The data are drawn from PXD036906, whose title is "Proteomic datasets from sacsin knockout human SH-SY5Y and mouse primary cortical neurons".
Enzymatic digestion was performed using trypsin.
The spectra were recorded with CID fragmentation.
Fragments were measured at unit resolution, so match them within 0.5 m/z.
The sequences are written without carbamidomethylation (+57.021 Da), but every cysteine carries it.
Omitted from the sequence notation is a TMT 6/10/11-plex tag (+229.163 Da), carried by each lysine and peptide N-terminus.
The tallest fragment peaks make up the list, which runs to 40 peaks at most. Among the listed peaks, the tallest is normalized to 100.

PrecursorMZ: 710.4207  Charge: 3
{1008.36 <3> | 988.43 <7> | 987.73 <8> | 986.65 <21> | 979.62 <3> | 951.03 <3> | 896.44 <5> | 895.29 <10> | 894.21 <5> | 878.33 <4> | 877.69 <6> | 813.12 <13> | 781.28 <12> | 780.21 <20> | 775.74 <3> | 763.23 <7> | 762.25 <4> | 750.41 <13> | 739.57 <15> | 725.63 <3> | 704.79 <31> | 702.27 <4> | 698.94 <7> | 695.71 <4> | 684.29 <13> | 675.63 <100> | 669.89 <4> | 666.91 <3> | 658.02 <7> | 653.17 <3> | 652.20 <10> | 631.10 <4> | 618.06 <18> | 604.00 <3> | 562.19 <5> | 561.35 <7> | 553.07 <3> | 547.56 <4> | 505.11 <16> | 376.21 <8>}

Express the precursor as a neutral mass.
The neutral mass is 2128.240 Da, from (m/z − 1.00728) × 3.

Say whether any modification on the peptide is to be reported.
The answer is no.

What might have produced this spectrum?
INRLPANLLDQFEK
Chance of being right: 99%
Alternatives: none found

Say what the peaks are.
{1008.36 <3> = unknown | 988.43 <7> = unknown | 987.73 <8> = unknown | 986.65 <21> = unknown | 979.62 <3> = unknown | 951.03 <3> = unknown | 896.44 <5> = y5 isotope | 895.29 <10> = y5 | 894.21 <5> = unknown | 878.33 <4> = y5-NH3 | 877.69 <6> = unknown | 813.12 <13> = b12++ | 781.28 <12> = y4 isotope | 780.21 <20> = y4 | 775.74 <3> = unknown | 763.23 <7> = y4-NH3 | 762.25 <4> = y4-H2O | 750.41 <13> = y11-NH3++ or y11-H2O++ | 739.57 <15> = b11++ | 725.63 <3> = unknown | 704.79 <31> = unknown | 702.27 <4> = y10++ | 698.94 <7> = unknown | 695.71 <4> = unknown | 684.29 <13> = unknown | 675.63 <100> = b10++ | 669.89 <4> = unknown | 666.91 <3> = unknown | 658.02 <7> = unknown | 653.17 <3> = y3 isotope | 652.20 <10> = y3 | 631.10 <4> = unknown | 618.06 <18> = b9++ or y8++ | 604.00 <3> = unknown | 562.19 <5> = unknown | 561.35 <7> = unknown | 553.07 <3> = unknown | 547.56 <4> = unknown | 505.11 <16> = y2 | 376.21 <8> = y1}

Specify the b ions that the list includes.
b10, b11 and b12.

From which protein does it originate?
Disks large-associated protein 4 (Dlgap4, B1AZP2), residues 97 to 110.